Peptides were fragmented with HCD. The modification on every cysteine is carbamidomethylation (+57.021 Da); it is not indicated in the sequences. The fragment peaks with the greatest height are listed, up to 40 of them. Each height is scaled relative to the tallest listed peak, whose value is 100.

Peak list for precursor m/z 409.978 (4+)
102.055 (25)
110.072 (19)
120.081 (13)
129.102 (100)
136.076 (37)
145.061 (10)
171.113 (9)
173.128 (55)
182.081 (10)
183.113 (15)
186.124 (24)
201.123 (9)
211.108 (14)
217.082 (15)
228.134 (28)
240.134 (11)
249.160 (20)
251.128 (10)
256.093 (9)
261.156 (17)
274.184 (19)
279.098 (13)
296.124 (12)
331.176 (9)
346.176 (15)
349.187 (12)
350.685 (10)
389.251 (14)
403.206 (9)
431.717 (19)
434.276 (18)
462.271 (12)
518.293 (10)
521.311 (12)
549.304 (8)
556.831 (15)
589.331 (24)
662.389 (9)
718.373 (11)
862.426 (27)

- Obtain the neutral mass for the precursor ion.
  1635.883 Da, where the mass equals 4 times (m/z − 1.00728).

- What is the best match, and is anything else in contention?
  - LGKYISIGSEAEKNK: very strong, 99%

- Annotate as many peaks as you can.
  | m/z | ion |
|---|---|
| 102.055 | Imm-E |
| 129.102 | y1-H2O |
| 136.076 | Imm-Y |
| 171.113 | b2 |
| 261.156 | y2 |
| 349.187 | internal GKY |
| 350.685 | y6-H2O^2+ |
| 389.251 | y3 |
| 403.206 | y7^2+ |
| 431.717 | y8^2+ |
| 434.276 | a4 |
| 462.271 | b4 |
| 518.293 | y4 |
| 589.331 | y5 |
| 662.389 | b6 |
| 718.373 | y6 |
| 862.426 | y8 |

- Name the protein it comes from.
  Leucyl-cystinyl aminopeptidase (LNPEP, Q9UIQ6), residues 878 to 892.